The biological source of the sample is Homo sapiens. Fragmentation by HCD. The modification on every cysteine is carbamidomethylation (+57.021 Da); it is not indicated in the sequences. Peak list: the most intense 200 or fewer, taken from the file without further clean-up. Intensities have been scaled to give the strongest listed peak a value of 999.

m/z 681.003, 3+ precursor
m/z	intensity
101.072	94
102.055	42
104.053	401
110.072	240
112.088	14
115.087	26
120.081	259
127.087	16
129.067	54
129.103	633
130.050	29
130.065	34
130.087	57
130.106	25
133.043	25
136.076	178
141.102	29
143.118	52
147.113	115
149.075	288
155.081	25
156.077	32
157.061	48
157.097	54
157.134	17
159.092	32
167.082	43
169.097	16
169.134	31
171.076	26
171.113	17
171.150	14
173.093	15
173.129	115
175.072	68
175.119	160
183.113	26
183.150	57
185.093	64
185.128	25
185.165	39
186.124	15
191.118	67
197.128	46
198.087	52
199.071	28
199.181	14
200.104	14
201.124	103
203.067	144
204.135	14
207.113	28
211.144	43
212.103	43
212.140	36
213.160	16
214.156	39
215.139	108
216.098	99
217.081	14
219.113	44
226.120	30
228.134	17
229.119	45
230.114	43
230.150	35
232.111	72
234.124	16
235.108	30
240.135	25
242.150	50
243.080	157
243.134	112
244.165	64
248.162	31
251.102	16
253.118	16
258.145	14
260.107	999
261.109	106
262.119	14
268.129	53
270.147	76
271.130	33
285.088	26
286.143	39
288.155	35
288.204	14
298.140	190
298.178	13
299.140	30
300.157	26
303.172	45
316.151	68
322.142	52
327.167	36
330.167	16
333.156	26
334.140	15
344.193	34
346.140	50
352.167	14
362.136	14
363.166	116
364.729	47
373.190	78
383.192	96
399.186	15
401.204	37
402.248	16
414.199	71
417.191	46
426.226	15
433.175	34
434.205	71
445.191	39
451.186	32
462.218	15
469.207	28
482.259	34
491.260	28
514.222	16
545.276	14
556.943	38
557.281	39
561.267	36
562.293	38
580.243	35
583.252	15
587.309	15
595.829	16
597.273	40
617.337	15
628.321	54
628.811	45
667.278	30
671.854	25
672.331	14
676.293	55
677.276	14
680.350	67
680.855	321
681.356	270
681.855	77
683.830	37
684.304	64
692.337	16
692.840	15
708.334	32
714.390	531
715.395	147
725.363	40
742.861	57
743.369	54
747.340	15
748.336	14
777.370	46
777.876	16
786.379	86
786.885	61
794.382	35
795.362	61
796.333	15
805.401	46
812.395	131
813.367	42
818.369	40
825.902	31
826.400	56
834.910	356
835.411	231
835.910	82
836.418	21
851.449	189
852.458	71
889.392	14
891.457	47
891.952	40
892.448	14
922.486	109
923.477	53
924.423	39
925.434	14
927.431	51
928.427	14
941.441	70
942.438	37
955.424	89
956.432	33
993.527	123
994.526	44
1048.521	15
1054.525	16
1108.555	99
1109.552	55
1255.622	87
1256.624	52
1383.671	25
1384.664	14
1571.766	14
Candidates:
1) MQIPSTQFDAAHPTNVQR - 0.99
Molecular formula: C87H137N27O28S; Calculated mass: 2039.9847 Da; Matched intensity: 48%; Bond coverage: 14 of 17; Protein: Catenin beta-1 (CTNNB1, P35222); Location: 107-124; Organism: Homo sapiens; Measured neutral mass: 2039.987 Da
Annotated peaks: 101.072: imm Q, 104.053: imm M, 110.072: imm H, 112.088: imm R-NH3, 120.081: imm F, 157.097: internal PS-CO, 167.082: internal PS-H2O, 175.119: y1, 183.150: internal IP-CO, 185.093: internal PS, 198.087: internal TN-H2O, 211.144: internal IP, 212.103: internal TQ-H2O, 214.156: internal QI-CO, 216.098: internal TN, 228.134: internal VQ, 230.114: internal TQ, 232.111: a2, 242.150: internal QI, 243.080: b2-NH3, 260.107: b2, 261.109: b2 13C, 298.178: internal IPS, 334.140: internal FDA, 373.190: b3, 402.248: y3, 414.199: internal PSTQ, 426.226: y7^2, 556.943: y15^3, 557.281: y15^3 13C, 561.267: internal PSTQF, 617.337: y5, 628.321: y11^2, 676.293: internal PSTQFD, 683.830: y12-NH3^2, 692.337: y12^2, 692.840: y12^2 13C, 714.390: y6, 715.395: y6 13C, 742.861: y13^2, 743.369: y13^2 13C, 777.370: y14-H2O^2, 777.876: y14-H2O^2 13C, 786.379: b7, 825.902: y15-H2O^2, 826.400: y15-NH3^2, 834.910: y15^2, 835.411: y15^2 13C, 835.910: y15^2 13C2, 836.418: y15^2 13C3, 851.449: y7, 852.458: y7 13C, 891.457: y16^2, 891.952: y16^2 13C, 892.448: y16^2 13C2, 922.486: y8, 993.527: y9, 994.526: y9 13C, 1108.555: y10, 1109.552: y10 13C, 1255.622: y11, 1256.624: y11 13C, 1383.671: y12, 1384.664: y12 13C, 1571.766: y14